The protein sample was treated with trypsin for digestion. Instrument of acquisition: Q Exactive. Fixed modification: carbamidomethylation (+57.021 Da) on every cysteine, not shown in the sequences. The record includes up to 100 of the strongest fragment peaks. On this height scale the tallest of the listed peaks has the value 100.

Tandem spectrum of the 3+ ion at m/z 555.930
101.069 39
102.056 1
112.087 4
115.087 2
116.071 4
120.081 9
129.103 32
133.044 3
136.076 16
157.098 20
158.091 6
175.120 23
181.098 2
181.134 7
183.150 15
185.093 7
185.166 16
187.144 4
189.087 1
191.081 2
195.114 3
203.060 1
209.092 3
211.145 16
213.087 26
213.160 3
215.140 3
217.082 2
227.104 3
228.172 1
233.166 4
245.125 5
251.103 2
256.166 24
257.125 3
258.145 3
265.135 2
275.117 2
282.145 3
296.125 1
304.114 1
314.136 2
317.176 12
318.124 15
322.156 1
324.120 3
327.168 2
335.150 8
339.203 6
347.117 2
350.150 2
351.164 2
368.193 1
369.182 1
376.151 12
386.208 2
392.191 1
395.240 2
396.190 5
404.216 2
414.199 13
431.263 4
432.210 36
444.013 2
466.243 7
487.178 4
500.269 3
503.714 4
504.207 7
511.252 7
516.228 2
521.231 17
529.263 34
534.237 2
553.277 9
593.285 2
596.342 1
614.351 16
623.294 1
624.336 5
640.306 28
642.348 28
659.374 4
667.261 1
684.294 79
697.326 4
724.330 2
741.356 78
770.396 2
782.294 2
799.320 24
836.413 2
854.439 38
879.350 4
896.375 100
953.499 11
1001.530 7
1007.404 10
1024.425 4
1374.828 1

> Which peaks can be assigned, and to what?
y(1) at 175.120 | y(2) at 335.150 | y(3) at 521.231 | y(4) at 684.294 | y(5) at 799.320 | y(6) at 896.375 | y(7) at 1024.425 | b(4) at 432.210 | b(5) at 529.263 | b(5)^2+ at 265.135 | b(6) at 642.348 | y(1)-17 at 158.091 | y(2)-17 at 318.124 | y(3)-17 at 504.207 | y(4)-17 at 667.261 | y(5)-17 at 782.294 | y(6)-17 at 879.350 | y(7)-17 at 1007.404 | y(7)-18^2+ at 503.714 | b(4)-18 at 414.199 | b(5)-18 at 511.252 | b(6)-18 at 624.336 | a(4) at 404.216 | a(6) at 614.351 | PI-28 internal at 183.150 | PD-28 internal at 185.093 | SE-28 internal at 189.087 | EP-18 internal at 209.092 | PI internal at 211.145 | PD internal at 213.087 | SE internal at 217.082 | EP internal at 227.104 | SEP-18 internal at 296.125 | SSE internal at 304.114 | SEP internal at 314.136 | YW-28 internal at 322.156 | PIQ internal at 339.203 | WC internal at 347.117 | YW internal at 350.150 | PDY internal at 376.151 | E immonium at 102.056 | R-17 immonium at 112.087 | C(cam) immonium at 133.044 | Y immonium at 136.076

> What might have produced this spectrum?
KSSEPIQPDYWCR
Conf.: confident
Not ruled out: n/a
Another precursor seems to contribute: GVVITSSGFSR/2 at m/z 555.30, with b(2) at 157.098 | b(3) at 256.166 | y(4) at 466.243 | y(5) at 553.277 | y(6) at 640.306 | y(7) at 741.356 | y(8) at 854.439